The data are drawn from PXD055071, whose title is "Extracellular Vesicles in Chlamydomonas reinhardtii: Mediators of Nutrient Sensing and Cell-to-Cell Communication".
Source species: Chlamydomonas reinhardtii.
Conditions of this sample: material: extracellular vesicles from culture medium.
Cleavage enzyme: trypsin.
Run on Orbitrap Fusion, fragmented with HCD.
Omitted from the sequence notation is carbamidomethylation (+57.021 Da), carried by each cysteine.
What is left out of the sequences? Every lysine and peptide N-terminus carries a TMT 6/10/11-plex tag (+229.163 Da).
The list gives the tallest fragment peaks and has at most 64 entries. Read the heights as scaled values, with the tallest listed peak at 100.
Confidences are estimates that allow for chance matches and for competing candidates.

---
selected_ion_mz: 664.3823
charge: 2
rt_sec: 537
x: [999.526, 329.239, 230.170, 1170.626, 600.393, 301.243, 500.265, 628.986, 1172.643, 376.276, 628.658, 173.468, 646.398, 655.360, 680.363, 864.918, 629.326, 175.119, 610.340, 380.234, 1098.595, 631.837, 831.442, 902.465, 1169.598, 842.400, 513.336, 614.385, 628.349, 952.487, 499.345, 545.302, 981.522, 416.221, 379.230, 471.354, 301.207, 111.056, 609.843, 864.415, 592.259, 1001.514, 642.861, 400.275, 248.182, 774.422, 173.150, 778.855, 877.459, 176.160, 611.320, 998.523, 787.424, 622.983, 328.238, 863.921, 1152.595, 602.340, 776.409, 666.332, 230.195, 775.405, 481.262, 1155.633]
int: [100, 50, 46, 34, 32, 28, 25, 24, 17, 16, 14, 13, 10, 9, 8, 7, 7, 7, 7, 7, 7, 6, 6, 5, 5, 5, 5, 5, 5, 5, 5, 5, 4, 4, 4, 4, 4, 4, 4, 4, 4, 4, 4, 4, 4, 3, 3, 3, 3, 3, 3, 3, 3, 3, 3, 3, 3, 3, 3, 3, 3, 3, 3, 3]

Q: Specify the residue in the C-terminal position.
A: Lysine, symbol K.

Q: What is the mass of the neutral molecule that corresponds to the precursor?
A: In daltons, 1326.750, from (m/z − 1.00728) × 2.

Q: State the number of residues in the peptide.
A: A total of 8 residues.

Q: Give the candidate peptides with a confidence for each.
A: VPAGCTHK
Reliability: high

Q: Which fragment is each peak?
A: y1 = 376.276 | y2 = 513.336 | y3 = 614.385 | y5 = 831.442 | y5²⁺ = 416.221 | y6 = 902.465 | y7 = 999.526 | y7²⁺ = 500.265 | b1 = 329.239 | b7 = 952.487 | y7-H2O = 981.522 | a1 = 301.243 | whole tag = 230.170

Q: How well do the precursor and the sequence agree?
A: A theoretical m/z of 664.3815 puts the error at +1.3 ppm.

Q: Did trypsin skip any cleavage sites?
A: Missed sites: 0.